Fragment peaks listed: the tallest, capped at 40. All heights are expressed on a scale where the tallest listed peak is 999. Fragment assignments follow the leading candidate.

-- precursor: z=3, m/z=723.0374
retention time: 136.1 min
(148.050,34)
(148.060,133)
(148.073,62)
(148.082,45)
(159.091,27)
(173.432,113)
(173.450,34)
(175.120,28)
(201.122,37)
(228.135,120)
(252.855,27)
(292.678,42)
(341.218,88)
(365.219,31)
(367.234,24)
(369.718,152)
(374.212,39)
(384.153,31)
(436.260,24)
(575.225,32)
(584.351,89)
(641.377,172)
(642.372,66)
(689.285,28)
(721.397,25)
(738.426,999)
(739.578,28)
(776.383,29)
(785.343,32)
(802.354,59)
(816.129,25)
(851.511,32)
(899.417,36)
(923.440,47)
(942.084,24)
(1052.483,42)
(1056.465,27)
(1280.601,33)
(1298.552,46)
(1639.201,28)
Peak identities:
ion	m/z
W immonium	159.091
y1	175.120
b2	228.135
y5++	292.678
b3	341.218
int IPGP	365.219
y7++	369.718
y3	374.212
int LWC[+57.0215]D	575.225
y5	584.351
y6	641.377
y7-NH3	721.397
y7	738.426
b6	802.354
y8	851.511
Putative IDs:
1) INLWC[+57.0215]DIQDGTIPGPIAQR	0.99
Protein: Testicular spindle-associated protein SHCBP1L (Shcbp1l, Q3TTP0)
Taxon: Mus musculus

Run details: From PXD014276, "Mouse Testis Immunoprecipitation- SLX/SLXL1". Species: Mus musculus. Sample conditions: material: testis lysate; treatment: SLX/SLXL1 antibody immunoprecipitation. Digestion protease: trypsin. Which fragmentation method? HCD.